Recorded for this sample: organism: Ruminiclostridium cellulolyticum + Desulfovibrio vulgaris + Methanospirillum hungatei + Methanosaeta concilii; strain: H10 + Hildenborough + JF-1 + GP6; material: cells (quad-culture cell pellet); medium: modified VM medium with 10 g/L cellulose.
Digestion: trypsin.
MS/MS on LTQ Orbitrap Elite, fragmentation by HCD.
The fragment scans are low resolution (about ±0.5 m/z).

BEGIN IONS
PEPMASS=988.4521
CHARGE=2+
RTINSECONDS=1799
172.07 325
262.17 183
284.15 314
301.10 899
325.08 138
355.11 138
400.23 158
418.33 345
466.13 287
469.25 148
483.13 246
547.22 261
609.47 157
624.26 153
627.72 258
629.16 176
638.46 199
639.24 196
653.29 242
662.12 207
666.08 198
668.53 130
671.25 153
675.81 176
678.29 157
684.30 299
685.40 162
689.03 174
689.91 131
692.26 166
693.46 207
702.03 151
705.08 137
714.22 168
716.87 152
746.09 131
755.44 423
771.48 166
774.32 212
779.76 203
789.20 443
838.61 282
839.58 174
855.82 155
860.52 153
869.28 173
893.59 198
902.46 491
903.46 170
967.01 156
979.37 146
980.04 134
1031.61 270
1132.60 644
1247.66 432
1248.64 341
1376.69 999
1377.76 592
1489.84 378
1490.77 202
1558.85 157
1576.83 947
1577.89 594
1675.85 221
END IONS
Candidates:
1) GNEVSIEN[Deamidated]TEFAHEGVSR - near certain
Modifications: deamidation on N8; Precursor mass error: -1.1 ppm; Cleavages seen: 14 of 17; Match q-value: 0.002; Precursor neutral mass: 1974.890 Da; Residues the ladder does not order: G1-N2, G15-V16, S17-R18
Explained peaks:
262.17: y2
418.33: y4
547.22: y5
684.30: y6
755.44: y7
902.46: y8
1031.61: y9
1132.60: y10
1247.66: y11
624.26: y11^2+
1376.69: y12
689.03: y12^2+
1489.84: y13
1576.83: y14
789.20: y14^2+
1675.85: y15
838.61: y15^2+
172.07: b2
301.10: b3
400.23: b4
284.15: b3-NH3
469.25: b5-H2O
1558.85: b14 or y14-H2O
979.37: prec-H2O^2+
685.40: y6 iso1
903.46: y8 iso1
1248.64: y11 iso1
1377.76: y12 iso1
1490.77: y13 iso1
1577.89: y14 iso1